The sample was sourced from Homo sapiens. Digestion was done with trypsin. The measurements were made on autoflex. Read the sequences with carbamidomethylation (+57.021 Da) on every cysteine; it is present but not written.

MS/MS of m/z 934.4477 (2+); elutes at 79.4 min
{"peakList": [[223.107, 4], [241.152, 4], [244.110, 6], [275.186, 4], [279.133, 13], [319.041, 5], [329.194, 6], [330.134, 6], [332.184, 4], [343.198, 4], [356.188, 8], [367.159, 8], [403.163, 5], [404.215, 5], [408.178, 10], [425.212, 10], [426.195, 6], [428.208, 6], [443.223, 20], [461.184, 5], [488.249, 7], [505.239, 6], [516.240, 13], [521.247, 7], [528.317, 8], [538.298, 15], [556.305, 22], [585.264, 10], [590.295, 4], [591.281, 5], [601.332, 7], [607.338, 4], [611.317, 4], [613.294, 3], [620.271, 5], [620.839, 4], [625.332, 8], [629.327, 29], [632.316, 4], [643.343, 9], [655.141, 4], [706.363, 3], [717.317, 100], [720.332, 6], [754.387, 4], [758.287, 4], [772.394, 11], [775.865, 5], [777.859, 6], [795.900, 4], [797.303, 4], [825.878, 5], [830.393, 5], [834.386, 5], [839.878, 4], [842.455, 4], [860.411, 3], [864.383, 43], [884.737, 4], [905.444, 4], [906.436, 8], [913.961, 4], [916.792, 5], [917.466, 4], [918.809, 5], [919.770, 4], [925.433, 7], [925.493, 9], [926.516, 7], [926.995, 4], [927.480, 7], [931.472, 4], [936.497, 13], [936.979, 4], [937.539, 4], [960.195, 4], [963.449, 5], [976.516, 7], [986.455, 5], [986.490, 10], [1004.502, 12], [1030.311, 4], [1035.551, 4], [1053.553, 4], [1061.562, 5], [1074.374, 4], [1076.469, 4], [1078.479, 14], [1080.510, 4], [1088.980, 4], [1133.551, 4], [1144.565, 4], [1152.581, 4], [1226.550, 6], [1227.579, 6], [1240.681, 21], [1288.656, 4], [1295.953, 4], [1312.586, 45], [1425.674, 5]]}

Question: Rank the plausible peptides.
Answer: SIGGQISFDVFPDGWDK
Certainty: almost certain

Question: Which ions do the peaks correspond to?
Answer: 505.239 is y4, 620.271 is y5 +D, 717.317 is y6 +P, 864.383 is y7 +F, 963.449 is y8 +V, 1078.479 is y9 +D, 1312.586 is y11 +SF, 1425.674 is y12 +I, 834.386 is y15 2+ +GGQ, 443.223 is b5, 556.305 is b6 +I, 643.343 is b7 +S, 905.444 is b9 +FD, 1004.502 is b10 +V, 825.878 is y15-NH3 2+, 425.212 is b5-H2O, 426.195 is b5-NH3, 538.298 is b6-H2O, 625.332 is b7-H2O, 772.394 is b8-H2O, 986.490 is b10-H2O, 1133.551 is b11-H2O, 925.433 is parent-H2O 2+

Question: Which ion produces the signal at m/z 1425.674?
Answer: The signal at m/z 1425.674 corresponds to y12, namely the last 12 residues (ISFDVFPDGWDK), charge 1+.

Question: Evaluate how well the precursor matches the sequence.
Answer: +1.1 ppm, based on a calculated m/z of 934.4467.